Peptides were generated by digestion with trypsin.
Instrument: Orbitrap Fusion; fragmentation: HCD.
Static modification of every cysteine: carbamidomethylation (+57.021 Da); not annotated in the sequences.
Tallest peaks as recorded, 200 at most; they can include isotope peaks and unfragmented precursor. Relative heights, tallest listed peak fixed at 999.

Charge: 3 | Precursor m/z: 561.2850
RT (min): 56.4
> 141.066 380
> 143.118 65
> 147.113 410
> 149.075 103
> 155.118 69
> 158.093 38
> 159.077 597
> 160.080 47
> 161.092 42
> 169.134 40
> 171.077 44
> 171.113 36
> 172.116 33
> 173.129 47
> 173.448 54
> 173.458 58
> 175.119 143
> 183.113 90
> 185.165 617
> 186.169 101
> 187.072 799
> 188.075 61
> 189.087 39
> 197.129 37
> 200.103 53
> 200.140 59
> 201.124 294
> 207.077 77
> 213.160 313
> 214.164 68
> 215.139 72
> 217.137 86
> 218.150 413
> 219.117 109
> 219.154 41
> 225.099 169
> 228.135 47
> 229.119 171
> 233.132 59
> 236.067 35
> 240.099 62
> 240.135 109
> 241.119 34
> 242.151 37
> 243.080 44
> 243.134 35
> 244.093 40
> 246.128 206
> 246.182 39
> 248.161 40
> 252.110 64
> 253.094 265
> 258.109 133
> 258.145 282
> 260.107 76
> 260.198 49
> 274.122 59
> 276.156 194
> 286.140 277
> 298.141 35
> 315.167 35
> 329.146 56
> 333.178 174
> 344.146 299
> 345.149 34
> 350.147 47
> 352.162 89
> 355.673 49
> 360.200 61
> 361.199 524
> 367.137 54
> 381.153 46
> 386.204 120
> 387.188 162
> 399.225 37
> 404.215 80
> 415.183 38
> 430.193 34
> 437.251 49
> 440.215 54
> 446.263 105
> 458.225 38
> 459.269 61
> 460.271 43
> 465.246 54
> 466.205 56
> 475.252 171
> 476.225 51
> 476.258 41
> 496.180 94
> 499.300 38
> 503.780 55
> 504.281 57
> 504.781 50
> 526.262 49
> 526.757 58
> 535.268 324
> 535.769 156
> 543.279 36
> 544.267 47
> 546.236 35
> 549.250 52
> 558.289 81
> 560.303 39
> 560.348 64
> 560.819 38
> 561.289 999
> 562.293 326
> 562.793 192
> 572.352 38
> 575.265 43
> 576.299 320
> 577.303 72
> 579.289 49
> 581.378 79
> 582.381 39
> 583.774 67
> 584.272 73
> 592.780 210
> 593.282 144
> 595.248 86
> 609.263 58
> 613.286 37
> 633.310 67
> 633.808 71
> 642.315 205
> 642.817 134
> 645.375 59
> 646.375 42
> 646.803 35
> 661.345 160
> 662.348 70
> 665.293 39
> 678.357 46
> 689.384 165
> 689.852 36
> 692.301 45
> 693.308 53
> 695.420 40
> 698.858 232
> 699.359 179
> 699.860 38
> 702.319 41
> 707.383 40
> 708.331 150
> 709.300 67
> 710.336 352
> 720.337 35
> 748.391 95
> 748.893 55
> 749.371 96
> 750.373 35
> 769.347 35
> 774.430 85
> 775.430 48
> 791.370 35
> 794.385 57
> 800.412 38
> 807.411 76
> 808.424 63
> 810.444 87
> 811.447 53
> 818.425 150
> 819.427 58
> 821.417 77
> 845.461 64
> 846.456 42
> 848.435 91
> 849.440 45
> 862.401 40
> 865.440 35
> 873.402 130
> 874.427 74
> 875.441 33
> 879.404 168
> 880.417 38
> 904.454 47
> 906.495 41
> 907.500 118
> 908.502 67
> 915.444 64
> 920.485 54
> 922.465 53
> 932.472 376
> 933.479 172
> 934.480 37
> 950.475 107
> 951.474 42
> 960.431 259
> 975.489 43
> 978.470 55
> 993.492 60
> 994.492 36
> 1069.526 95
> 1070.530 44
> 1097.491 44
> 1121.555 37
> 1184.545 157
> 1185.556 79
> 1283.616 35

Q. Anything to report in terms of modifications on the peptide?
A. No, none.

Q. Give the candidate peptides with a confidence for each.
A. GEVLVDHNELTAQEK
Reliability: confident, 99%

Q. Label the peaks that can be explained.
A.
147.113: y1+
276.156: y2+
404.215: y3+
475.252: y4+
576.299: y5+
689.384: y6+
818.425: y7+
932.472: y8+
1069.526: y9+
535.268: y9++
592.780: y10++
1283.616: y11+
642.315: y11++
698.858: y12++
748.391: y13++
187.072: b2+
286.140: b3+
399.225: b4+
386.204: y3-H2O+
387.188: y3-NH3+
458.225: y4-NH3+
558.289: y5-H2O+
800.412: y7-H2O+
915.444: y8-NH3+
526.262: y9-H2O++
526.757: y9-NH3++
583.774: y10-H2O++
584.272: y10-NH3++
633.310: y11-H2O++
633.808: y11-NH3++
689.852: y12-H2O++
159.077: a2+
258.145: a3+
561.289: prec+++
329.146: internal-AQE
352.162: internal-VDH
367.137: internal-DHN
381.153: internal-HNE
430.193: internal-TAQE
465.246: internal-LVDH
466.205: internal-VDHN
496.180: internal-DHNE
160.080: a2+ M+1
188.075: b2+ M+1
476.258: y4+ M+1
535.769: y9++ M+1
577.303: y5+ M+1
593.282: y10++ M+1
642.817: y11++ M+1
699.359: y12++ M+1
699.860: y12++ M+2
748.893: y13++ M+1
819.427: y7+ M+1
933.479: y8+ M+1
934.480: y8+ M+2
1070.530: y9+ M+1
Probable co-eluting peptide: VTGGQFGIDTK [z=2] - b2+ 201.124, y2+ 248.161, b4+ 315.167, y7+ 808.424, y8+ 865.440, y9+ 922.465